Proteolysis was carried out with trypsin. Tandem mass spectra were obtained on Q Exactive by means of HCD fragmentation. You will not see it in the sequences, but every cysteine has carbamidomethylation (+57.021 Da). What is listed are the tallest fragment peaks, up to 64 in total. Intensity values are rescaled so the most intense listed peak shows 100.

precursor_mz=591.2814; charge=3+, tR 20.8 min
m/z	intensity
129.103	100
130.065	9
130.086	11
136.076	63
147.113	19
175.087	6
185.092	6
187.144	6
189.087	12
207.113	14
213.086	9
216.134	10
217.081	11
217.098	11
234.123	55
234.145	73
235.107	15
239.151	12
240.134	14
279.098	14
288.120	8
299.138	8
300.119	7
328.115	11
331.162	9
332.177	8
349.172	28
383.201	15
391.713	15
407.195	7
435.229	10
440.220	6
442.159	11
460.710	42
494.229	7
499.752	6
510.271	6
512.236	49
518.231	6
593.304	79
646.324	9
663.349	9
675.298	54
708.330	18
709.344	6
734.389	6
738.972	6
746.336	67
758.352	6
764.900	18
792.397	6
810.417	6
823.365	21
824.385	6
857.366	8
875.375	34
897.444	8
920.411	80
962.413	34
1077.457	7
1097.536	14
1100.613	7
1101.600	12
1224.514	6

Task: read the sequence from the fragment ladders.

Precursor (3+) at m/z 591.2814: neutral mass 1770.822 Da.

The y ladder begins at 19.018 (water plus a proton) and is read from the C-terminus:
y1 147.113: +128.095 = K
y2 234.145: +87.032 = S
y3 349.172: +115.027 = D
y4 512.236: +163.064 = Y
y5 675.298: +163.062 = Y
y6 746.336: +71.038 = A
y7 875.375: +129.039 = E
y8 962.413: +87.038 = S
y10 1224.514: +262.101 = perhaps D + F (order unknown)
Between the last y ion and the whole peptide (MH+): 547.32 = an unread stretch

b series, read from the N-terminus, starting from a proton (1.007):
b? 663.349: +662.342 = an unread stretch
b? 810.417: +147.068 = F
b? 897.444: +87.027 = S
b? 1097.536: +200.092 = perhaps A + E (order unknown)

b 663.349 plus y 1224.514 differs from the neutral mass plus two protons by 115.03 = D

Partial sequence: <gap 547.32>DFSEAYYDSK.

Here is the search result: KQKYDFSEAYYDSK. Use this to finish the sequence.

- KQKY: calculated 547.312, observed 547.32
Its calculated mass is 1770.810 Da, and the precursor gives 1770.822.

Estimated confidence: firm, 99%
Peak identities:
129.103 y1-18
130.086 y1-17
136.076 Y immonium
147.113 y1
175.087 y3(2+)
189.087 int SE-28
207.113 int FS-28
216.134 y2-18
217.081 int SE
217.098 int FS-18
234.145 y2
235.107 int FS
239.151 b2-18
240.134 b2-17
279.098 int YD
288.120 int SEA
331.162 y3-18
332.177 b5(2+)
349.172 y3
407.195 int KYD
440.220 b7-18(2+)
442.159 int YYD
494.229 y4-18
512.236 y4
646.324 b5-17
663.349 b5
675.298 y5
746.336 y6
792.397 b6-18
810.417 b6
857.366 y7-18
875.375 y7
897.444 b7
962.413 y8
1097.536 b9
1224.514 y10